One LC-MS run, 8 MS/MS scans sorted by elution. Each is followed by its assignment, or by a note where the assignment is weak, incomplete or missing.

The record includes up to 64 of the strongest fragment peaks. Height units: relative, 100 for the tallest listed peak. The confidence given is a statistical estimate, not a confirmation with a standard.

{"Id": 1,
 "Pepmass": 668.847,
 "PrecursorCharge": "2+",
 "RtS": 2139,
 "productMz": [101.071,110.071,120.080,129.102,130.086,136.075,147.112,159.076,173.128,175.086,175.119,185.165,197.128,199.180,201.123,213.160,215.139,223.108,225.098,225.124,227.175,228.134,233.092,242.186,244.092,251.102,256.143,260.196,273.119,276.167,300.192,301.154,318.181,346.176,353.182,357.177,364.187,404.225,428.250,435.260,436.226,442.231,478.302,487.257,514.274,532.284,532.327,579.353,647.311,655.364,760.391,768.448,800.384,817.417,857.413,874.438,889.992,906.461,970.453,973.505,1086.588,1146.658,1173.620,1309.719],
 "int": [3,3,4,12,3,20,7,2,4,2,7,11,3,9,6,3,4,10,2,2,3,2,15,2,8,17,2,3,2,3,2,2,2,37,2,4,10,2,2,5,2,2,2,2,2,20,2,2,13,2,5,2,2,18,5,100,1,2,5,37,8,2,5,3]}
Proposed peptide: YSLVGGLN[Deamidated]QQTR [0.99]
Fragment annotation: 874.438 y8, 346.176 b3-H2O, 973.505 y9, 532.284 y4, 136.075 immonium Y, 817.417 y7, 251.102 b2, 233.092 b2-H2O, 647.311 y5, 185.165 LV-CO internal, 364.187 b3, 223.108 a2, 1086.588 y10, 244.092 N[Deamidated]Q internal, 175.119 y1, 201.123 SL internal, 760.391 y6, 1173.620 y11, 857.413 y8-NH3, 357.177 LN[Deamidated]Q internal, 173.128 SL-CO internal, 276.167 y2, 101.071 immonium Q, 213.160 LV internal, 404.225 y3, 228.134 GGL internal, 487.257 y9 2+, 300.192 SLV internal, 514.274 y4-H2O, 800.384 y7-NH3

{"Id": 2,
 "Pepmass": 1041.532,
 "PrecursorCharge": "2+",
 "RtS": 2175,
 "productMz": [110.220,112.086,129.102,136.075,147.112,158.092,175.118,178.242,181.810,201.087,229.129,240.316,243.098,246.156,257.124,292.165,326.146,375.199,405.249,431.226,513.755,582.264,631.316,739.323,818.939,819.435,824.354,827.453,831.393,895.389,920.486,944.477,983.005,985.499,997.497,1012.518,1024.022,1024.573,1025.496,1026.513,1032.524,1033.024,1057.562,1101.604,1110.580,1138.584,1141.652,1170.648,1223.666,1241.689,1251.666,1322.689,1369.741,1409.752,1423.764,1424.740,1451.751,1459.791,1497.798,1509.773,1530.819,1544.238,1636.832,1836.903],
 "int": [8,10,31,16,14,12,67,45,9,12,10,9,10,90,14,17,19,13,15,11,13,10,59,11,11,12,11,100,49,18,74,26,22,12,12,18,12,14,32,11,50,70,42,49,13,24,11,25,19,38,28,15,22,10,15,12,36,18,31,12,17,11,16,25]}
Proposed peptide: [Acetyl]-AEADRQQAILIAEGQAEAR [0.85]
Fragment annotation: 827.453 y15 2+, 246.156 y2, 920.486 y17 2+, 1033.024 p-NH3 2+, 175.118 y1, 631.316 y6, 1032.524 p-H2O 2+, 831.393 y8, 1057.562 y10, 1241.689 y12, 1451.751 b13, 1025.496 b9, 1497.798 y14, 1251.666 b11, 944.477 y9, 1170.648 y11, 1836.903 b17, 1138.584 b10, 1369.741 y13, 1223.666 y12-H2O, 895.389 b8-NH3, 1636.832 b15, 257.124 QQ internal, 375.199 y3, 158.092 y1-NH3, 819.435 y15-NH3 2+ iso1, 201.087 EA internal, 824.354 b7-NH3, 818.939 y15-NH3 2+, 112.086 immonium R-NH3, 229.129 y2-NH3, 243.098 b2

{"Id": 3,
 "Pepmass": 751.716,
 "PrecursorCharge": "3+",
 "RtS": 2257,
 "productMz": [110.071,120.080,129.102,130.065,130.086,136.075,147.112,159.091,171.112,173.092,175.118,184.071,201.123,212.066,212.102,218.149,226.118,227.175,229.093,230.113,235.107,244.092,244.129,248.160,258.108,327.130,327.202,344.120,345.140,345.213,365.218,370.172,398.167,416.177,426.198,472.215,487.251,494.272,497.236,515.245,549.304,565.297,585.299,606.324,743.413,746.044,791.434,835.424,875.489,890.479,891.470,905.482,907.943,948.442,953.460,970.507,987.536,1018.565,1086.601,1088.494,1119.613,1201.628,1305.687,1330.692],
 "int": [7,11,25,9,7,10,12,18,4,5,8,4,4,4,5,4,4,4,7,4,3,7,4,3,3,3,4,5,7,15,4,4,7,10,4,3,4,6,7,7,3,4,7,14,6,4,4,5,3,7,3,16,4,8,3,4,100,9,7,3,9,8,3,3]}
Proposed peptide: NNDKISFEWTINK[Carbamidomethyl]GGFPTK [0.75]
Fragment annotation: 129.102 y1-H2O, 159.091 immonium W, 905.482 y8, 345.213 y3, 606.324 y6, 147.112 y1, 120.080 immonium F, 1119.613 y10, 1018.565 y9, 948.442 b8, 585.299 b5, 229.093 b2, 130.086 y1-NH3, 344.120 b3, 791.434 y7, 327.202 y3-H2O, 746.044 p-NH3 3+, 212.066 b2-NH3, 891.470 y15 2+, 1305.687 y11, 472.215 b4, 248.160 y2, 549.304 y5

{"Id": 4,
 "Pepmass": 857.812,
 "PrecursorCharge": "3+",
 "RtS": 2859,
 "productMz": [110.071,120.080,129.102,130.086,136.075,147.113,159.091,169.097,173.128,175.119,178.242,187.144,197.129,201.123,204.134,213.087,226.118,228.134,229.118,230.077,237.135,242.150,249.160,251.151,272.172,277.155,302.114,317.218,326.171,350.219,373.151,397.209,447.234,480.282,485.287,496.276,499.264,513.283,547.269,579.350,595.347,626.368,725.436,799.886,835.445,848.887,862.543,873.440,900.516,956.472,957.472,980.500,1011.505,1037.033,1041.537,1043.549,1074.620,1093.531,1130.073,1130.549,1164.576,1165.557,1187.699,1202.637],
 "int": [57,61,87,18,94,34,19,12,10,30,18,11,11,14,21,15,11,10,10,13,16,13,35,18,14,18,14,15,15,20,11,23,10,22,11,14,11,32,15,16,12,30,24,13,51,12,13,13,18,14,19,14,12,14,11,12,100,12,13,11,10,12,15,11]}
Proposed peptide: YIVHLVSNN[Deamidated]KNTLPDLAVVYGLK [0.60]; else YIVHLVSN[Deamidated]NKNTLPDLAVVYGLK [0.35]
These differ only in where the modification sits.
Fragment annotation (best match): 1074.620 y10, 136.075 immonium Y, 129.102 y1-H2O, 110.071 immonium H, 249.160 a2, 147.113 y1, 513.283 b4, 626.368 b5, 725.436 b6, 397.209 PDLA internal, 480.282 y4, 350.219 IVH internal, 130.086 y1-NH3, 277.155 b2, 579.350 y5, 1187.699 y11, 326.171 LPD internal, 317.218 y3, 496.276 PDLAV internal, 862.543 y8, 595.347 PDLAVV internal, 485.287 a4, 1041.537 b9

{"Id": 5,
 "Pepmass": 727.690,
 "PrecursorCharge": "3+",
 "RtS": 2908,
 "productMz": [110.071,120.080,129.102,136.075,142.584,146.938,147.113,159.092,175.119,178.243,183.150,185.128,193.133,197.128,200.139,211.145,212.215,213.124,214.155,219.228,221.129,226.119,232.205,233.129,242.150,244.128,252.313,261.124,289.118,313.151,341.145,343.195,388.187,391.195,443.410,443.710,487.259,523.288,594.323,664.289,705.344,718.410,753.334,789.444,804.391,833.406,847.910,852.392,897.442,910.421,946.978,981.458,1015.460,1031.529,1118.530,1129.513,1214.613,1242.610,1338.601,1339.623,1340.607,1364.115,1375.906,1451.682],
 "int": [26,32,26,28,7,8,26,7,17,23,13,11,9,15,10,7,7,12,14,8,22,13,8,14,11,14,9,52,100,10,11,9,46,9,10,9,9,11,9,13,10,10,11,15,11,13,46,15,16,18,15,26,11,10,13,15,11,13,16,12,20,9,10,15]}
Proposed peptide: [Delta:H(2)C(2)]-FDVVSGVIGYHAFVC[Carbamidomethyl]HGYK [0.85]
Fragment annotation: 289.118 b2, 261.124 a2, 847.910 y15 2+, 388.187 b3, 120.080 immonium F, 136.075 immonium Y, 129.102 y1-H2O, 110.071 immonium H, 981.458 y8, 147.113 y1, 910.421 y7, 1338.601 y11, 897.442 y16 2+, 1451.682 y12, 946.978 y17 2+, 244.128 VSG internal, 226.119 VSG-H2O internal, 1118.530 y9, 664.289 y5, 804.391 y14 2+, 343.195 VVSG internal, 487.259 b4

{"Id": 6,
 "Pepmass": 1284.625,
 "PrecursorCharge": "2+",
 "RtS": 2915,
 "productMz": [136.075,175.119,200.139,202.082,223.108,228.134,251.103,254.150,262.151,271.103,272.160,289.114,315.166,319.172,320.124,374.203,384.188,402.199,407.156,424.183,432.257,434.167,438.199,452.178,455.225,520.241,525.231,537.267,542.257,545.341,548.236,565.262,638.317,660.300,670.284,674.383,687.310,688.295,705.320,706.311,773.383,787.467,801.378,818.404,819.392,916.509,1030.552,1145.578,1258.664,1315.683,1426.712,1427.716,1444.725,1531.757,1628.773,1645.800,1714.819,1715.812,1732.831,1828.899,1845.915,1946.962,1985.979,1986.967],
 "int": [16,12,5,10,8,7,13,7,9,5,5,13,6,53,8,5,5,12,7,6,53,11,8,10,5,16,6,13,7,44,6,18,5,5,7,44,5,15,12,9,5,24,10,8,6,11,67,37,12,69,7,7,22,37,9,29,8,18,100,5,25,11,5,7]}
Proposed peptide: YSSNLGTISNSEGLDNEVE[Methyl]ILGSR [0.30]; else YSSNLGTISNSEGLDNE[Methyl]VEILGSR [0.15]
These differ only in where the modification sits.
Fragment annotation (best match): 1732.831 y16, 1315.683 y12, 1030.552 y9, 432.257 y4, 319.172 y3, 545.341 y5, 1531.757 y14, 1145.578 y10, 1645.800 y15, 1845.915 y17, 787.467 y7, 1444.725 y13, 565.262 b5, 1715.812 y16-NH3, 136.075 immonium Y, 251.103 b2, 537.267 a5, 289.114 SSN internal, 705.320 b7-H2O, 1258.664 y11, 175.119 y1, 402.199 SSNL internal, 434.167 b4-H2O, 916.509 y8, 1946.962 y18, 452.178 b4, 202.082 SN internal, 262.151 y2, 1628.773 y15-NH3, 320.124 b3-H2O, 223.108 a2, 1714.819 y16-H2O, 818.404 b8-H2O, 1986.967 y19-NH3, 1427.716 y13-H2O iso1, 254.150 LGT-H2O internal, 228.134 NL internal, 1426.712 y13-H2O, 315.166 SNL internal, 548.236 b5-NH3, 819.392 b8-NH3, 424.183 a4, 271.103 SSN-H2O internal, 1985.979 y19-H2O, 1828.899 y17-NH3, 200.139 NL-CO internal, 272.160 LGT internal

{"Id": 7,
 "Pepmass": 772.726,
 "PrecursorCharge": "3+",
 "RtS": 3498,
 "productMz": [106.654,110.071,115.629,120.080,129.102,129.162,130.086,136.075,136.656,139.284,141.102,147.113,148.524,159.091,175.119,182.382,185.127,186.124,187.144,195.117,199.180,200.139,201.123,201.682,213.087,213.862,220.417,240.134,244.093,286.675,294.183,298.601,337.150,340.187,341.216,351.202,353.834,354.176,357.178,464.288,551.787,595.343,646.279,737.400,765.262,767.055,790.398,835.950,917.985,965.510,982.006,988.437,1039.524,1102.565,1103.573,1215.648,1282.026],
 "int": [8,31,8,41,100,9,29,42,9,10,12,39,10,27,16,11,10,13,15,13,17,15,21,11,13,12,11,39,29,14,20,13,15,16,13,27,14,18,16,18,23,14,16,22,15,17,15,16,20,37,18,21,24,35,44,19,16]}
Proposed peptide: [Glu->pyro-Glu]-EKNEYVENILHDISWLGFK [0.65]
Fragment annotation: 129.102 y1-H2O, 1103.573 y9 iso1, 136.075 immonium Y, 120.080 immonium F, 240.134 b2, 147.113 y1, 965.510 y8, 1102.565 y9, 110.071 immonium H, 244.093 NE internal, 130.086 y1-NH3, 159.091 immonium W, 351.202 y3, 551.787 y9 2+, 737.400 y6, 201.123 IS internal, 988.437 b8, 294.183 y2, 1215.648 y10, 982.006 y16 2+, 464.288 y4, 354.176 b3, 767.055 p-NH3 3+, 357.178 ENI internal, 835.950 y14 2+, 646.279 b5, 790.398 b13 2+, 337.150 b3-NH3, 341.216 NIL internal

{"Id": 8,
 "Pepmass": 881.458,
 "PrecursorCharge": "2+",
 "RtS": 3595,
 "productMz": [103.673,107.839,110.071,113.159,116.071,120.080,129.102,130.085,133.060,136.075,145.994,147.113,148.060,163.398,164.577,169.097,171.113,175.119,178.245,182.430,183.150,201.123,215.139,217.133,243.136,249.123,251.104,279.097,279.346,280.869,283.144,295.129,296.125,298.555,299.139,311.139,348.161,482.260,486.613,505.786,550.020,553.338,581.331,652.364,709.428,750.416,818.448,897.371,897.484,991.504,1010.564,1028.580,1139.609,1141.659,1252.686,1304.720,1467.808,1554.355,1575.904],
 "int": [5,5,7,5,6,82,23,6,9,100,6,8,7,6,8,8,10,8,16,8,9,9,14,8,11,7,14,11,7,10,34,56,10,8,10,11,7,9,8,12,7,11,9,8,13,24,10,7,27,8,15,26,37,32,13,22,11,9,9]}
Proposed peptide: KPALE[Methyl]GVATFLYYFE [0.85]
Fragment annotation: 136.075 immonium Y, 120.080 immonium F, 295.129 y2, 283.144 YF-CO internal, 1141.659 b11, 1028.580 b10, 1304.720 b12, 1010.564 b10-H2O, 709.428 b7, 505.786 b10-H2O 2+, 553.338 b5, 1467.808 b13, 311.139 YF internal, 171.113 VA internal, 482.260 PALE[Methyl]G internal, 581.331 PALE[Methyl]GV internal, 169.097 PA internal, 148.060 y1, 249.123 TF internal

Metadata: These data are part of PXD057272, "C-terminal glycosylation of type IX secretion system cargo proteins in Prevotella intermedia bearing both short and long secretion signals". The biological source of the sample is Prevotella intermedia ATCC 25611 = DSM 20706. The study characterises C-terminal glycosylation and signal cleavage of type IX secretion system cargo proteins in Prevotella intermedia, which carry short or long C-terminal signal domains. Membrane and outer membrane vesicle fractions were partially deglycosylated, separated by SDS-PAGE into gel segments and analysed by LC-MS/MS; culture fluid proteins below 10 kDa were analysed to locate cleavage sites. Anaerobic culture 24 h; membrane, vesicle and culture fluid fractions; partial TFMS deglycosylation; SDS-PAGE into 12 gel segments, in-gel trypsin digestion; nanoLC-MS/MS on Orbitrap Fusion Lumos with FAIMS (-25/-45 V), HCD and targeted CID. Sample details: strain: ATCC 25611; medium: brain-heart infusion and tryptic soy broth with hemin, vitamin K and cysteine; time: 24 h growth. Proteins were proteolysed with trypsin. The instrument used was Orbitrap Fusion Lumos.